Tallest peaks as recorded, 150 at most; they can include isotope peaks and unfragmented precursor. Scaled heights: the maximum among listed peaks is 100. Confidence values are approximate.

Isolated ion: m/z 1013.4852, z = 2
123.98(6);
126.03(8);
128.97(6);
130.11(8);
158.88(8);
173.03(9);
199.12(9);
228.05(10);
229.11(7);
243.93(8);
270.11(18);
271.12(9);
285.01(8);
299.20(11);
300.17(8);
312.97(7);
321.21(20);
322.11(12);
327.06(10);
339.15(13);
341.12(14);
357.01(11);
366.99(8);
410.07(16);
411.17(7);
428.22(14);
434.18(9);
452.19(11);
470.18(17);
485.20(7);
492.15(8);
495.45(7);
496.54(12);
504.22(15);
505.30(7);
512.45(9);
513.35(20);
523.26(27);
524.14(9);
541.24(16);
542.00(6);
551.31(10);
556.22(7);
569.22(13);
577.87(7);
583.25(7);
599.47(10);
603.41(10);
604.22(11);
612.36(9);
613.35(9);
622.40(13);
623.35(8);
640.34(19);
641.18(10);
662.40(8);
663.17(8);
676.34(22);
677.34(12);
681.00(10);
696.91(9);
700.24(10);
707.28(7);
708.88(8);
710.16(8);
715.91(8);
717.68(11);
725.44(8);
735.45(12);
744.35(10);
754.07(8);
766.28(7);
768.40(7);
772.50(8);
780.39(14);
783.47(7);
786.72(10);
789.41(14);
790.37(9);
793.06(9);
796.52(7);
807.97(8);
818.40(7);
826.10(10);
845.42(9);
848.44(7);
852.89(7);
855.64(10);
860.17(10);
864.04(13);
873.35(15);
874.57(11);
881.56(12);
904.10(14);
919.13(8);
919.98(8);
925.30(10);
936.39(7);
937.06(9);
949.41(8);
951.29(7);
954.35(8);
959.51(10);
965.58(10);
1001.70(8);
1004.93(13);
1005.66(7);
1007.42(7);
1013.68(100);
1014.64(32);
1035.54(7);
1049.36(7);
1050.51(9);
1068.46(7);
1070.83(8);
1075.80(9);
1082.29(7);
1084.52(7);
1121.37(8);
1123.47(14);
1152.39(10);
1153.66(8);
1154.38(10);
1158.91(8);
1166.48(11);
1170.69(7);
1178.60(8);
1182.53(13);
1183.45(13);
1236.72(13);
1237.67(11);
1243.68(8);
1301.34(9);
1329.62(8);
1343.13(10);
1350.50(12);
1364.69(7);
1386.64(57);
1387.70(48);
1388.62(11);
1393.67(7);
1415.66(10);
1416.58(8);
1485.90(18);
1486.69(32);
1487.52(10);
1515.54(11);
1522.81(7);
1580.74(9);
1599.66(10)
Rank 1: APDGSIVGFDYDIGNALC(pam)K, 70%
Annotation: y12 at 1386.64 | y12 M+1 at 1387.70 | b6-18 at 523.26 | y6 at 676.34 | a6 at 513.35 | y2 at 321.21 | b7 at 640.34 | y13 at 1485.90 | b5-18 at 410.07 | b6 at 541.24 | y7 at 789.41 | b5 at 428.22 | b4 at 341.12 | b7-18 at 622.40 | y10 at 1182.53 | y6 M+1 at 677.34 | b7 M+1 at 641.18 | b10 at 959.51 | y14-18 at 1580.74 | y9-17 at 1050.51 | y3 at 434.18 | y7 M+1 at 790.37 | a7 at 612.36 | b6-18 M+1 at 524.14 | y11 at 1329.62 | y1-17 at 130.11 | y4 at 505.30

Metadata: Enzyme: trypsin. Mass spectrometer Orbitrap Fusion, fragmentation HCD. Fragment masses are of low resolution, good to about 0.5 m/z.